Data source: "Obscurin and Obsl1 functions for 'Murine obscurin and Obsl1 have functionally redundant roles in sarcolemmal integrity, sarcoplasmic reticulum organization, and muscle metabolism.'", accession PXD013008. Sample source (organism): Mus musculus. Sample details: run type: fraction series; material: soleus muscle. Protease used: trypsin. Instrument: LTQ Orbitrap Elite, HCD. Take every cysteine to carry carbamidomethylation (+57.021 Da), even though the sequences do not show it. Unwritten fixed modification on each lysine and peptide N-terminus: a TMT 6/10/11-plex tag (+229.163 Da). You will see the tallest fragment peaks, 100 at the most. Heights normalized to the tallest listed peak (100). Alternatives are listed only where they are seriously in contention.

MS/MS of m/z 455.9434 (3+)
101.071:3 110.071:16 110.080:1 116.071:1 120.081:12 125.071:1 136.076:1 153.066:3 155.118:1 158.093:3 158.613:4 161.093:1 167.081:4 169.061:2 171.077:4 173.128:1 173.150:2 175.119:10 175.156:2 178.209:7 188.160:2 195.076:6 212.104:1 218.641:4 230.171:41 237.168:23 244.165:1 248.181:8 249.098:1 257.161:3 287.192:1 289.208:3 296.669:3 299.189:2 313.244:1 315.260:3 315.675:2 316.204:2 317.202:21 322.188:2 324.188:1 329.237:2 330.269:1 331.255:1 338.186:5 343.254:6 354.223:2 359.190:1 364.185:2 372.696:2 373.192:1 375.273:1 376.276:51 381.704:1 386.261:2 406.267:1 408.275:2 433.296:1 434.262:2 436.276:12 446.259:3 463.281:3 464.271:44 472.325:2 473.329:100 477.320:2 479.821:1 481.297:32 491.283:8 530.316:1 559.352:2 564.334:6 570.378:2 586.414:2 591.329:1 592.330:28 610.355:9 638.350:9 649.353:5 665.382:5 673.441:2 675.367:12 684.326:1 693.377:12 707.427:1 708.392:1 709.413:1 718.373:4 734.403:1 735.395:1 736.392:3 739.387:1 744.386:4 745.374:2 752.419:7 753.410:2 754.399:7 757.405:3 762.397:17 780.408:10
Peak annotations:
Imm-Q	101.07
Imm-F	120.08
whole tag	230.17
y(2)++	237.17
a(1)	289.21
b(1)	317.20
y(1)	376.28
a(2)	436.28
b(2)-H2O	446.26
b(2)	464.27
y(2)	473.33
a(3)	564.33
y(3)	586.41
b(3)	592.33
a(4)	665.38
y(4)	673.44
b(4)-H2O	675.37
b(4)	693.38
a(5)	752.42
b(5)-H2O	762.40
b(5)	780.41
Possible sequences:
- SFQTSLPK | 0.99
Mods: only the fixed ones | Elemental formula: C57[13C]8H106N12[15N]2O17 | Calculated mass: 1364.8069 Da | Mass error: +1.0 ppm | Explained intensity: 62% | Bonds covered: 7 of 7 | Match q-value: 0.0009 | Source protein: Carnitine O-palmitoyltransferase 1, muscle isoform (Cpt1b, Q924X2) | Residues: 168-175 | Taxon: Mus musculus | Neutral mass: 1364.808 Da | Cleavage: one end was not made by the enzyme | Residues the ladder does not order: none